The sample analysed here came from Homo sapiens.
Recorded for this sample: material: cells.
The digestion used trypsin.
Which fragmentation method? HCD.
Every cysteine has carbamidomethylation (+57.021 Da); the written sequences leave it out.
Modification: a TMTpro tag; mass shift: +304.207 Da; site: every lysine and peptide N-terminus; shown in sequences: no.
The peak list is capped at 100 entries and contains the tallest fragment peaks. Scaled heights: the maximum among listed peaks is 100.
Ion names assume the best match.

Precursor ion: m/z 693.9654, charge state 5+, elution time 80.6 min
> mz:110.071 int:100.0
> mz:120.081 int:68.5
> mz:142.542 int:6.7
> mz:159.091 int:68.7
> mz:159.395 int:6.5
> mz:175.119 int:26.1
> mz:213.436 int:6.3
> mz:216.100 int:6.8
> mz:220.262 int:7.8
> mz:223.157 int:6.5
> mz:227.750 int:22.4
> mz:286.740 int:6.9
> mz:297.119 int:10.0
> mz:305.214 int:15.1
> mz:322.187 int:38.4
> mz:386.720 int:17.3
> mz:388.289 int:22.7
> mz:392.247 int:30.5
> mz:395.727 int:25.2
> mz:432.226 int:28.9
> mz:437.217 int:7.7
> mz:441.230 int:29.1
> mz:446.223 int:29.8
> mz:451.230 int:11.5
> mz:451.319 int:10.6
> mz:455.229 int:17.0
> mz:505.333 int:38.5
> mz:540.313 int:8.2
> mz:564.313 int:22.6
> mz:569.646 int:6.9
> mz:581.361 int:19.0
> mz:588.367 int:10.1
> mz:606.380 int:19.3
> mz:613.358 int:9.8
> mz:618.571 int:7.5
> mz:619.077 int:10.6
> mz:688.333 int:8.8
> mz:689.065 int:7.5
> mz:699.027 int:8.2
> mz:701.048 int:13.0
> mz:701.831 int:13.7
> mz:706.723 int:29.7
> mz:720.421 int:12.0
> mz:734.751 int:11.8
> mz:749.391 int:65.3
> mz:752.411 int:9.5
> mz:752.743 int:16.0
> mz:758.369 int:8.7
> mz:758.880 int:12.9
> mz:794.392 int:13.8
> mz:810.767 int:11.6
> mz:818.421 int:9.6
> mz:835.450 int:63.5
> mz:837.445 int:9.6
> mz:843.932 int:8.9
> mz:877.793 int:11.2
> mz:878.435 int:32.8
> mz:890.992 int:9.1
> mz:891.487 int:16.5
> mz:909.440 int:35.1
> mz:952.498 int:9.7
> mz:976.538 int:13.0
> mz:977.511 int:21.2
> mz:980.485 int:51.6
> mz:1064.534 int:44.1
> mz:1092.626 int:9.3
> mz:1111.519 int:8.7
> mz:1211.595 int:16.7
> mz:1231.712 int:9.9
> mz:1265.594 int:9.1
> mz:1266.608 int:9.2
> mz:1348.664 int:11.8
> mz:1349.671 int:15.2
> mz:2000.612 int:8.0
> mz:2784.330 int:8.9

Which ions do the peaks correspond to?
110.071 is imm H, 120.081 is imm F, 159.091 is imm W, 175.119 is y1, 305.214 is intact tag, 322.187 is y2, 392.247 is b1, 437.217 is internal DHLA, 451.230 is y3, 505.333 is b2, 564.313 is y4, 588.367 is b3-H2O, 606.380 is b3, 701.831 is b9++, 706.723 is b13+++, 720.421 is b4, 749.391 is y6, 752.411 is b14+++, 752.743 is b14+++ 13C, 758.369 is b10++, 818.421 is b5-NH3, 835.450 is b5, 877.793 is y19+++, 878.435 is y7, 890.992 is y12++, 891.487 is y12++ 13C, 977.511 is y8, 1064.534 is y9, 1211.595 is y10, 1265.594 is b8, 1266.608 is b8 13C, 1348.664 is y11, 1349.671 is y11 13C

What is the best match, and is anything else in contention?
SLTNDWEDHLAVKHFSVEGQLEFR (0.99)

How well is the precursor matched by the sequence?
Taking 693.9668 as the calculated m/z, the error equals -2.0 ppm.